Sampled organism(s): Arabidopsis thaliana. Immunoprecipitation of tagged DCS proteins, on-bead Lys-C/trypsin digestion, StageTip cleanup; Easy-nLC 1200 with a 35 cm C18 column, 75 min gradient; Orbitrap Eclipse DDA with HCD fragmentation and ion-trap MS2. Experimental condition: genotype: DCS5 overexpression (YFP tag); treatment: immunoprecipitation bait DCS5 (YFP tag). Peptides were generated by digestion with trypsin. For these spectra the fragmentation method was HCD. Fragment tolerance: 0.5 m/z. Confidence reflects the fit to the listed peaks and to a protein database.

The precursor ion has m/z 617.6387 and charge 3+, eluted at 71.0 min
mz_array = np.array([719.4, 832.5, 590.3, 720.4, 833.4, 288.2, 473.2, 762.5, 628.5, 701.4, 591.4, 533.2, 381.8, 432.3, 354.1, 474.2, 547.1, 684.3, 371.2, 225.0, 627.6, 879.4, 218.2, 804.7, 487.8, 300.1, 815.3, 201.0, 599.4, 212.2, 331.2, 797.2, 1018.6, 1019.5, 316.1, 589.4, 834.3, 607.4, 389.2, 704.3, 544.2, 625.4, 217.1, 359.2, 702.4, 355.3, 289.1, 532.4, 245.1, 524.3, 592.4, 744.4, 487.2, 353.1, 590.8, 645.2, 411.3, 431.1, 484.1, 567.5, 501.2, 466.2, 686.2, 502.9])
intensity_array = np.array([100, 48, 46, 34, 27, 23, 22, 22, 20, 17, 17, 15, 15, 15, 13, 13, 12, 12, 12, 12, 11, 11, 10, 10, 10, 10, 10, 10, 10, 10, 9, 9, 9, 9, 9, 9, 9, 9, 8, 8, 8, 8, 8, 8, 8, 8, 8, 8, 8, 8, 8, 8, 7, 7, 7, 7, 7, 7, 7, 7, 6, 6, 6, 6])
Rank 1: STEASLDEWLEGTTLAK
Reliability: near certain
Mods: none
Precursor mass error: -0.1 ppm
Explained intensity: 41%
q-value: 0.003
Protein: Translocon-associated protein subunit alpha (At2g21160, P45434)
Location: 231-247
Observed mass: 1849.894 Da
Peak assignments: y7 at 719.4 | y8 at 832.5 | y6 at 590.3 | y7 isotope at 720.4 | y7-H2O or b13-H2O^2+ at 701.4 | y4 at 432.3 | b4-H2O at 371.2 | y2 at 218.2 | b3-H2O at 300.1 | b8-H2O at 815.3 | y3 at 331.2 | y9 at 1018.6 | b9 at 1019.5 | b6 at 589.4 | b4 at 389.2 | b7 at 704.3